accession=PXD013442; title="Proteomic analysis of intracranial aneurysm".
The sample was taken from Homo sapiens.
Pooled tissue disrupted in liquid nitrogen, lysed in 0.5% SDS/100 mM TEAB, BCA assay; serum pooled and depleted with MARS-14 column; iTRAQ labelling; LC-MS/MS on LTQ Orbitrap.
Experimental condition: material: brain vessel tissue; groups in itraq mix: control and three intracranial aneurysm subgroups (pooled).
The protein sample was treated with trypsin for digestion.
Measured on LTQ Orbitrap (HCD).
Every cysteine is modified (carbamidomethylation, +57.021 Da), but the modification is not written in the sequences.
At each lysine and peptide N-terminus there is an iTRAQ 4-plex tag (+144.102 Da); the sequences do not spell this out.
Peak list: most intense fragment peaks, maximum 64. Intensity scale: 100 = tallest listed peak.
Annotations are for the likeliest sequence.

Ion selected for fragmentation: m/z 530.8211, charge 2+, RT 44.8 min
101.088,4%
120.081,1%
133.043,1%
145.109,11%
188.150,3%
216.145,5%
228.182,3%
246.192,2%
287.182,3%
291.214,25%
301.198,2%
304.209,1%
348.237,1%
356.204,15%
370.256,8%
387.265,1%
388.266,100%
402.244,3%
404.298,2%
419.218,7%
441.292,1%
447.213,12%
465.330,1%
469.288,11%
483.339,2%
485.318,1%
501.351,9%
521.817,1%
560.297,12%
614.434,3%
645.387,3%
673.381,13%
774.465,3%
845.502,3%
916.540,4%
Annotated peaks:
133.043,immonium C(cam)
145.109,cleaved tag
188.150,a1
216.145,b1
287.182,b2
291.214,y1
370.256,y2-H2O
388.266,y2
419.218,a3
447.213,b3
483.339,y3-H2O
501.351,y3
521.817,prec-H2O^2+
560.297,b4
614.434,y4
645.387,a5
673.381,b5
774.465,y5
845.502,y6
Best hit: AACLLPK
How sure: 0.99
Other possibilities: none found
Monoisotopic mass: 1059.6354 Da
Matched intensity: 81%
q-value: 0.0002
Source protein: Albumin (ALB, P02768)
Location: 199-205
Organism: Homo sapiens
Neutral mass: 1059.628 Da
Residues the ladder does not order: none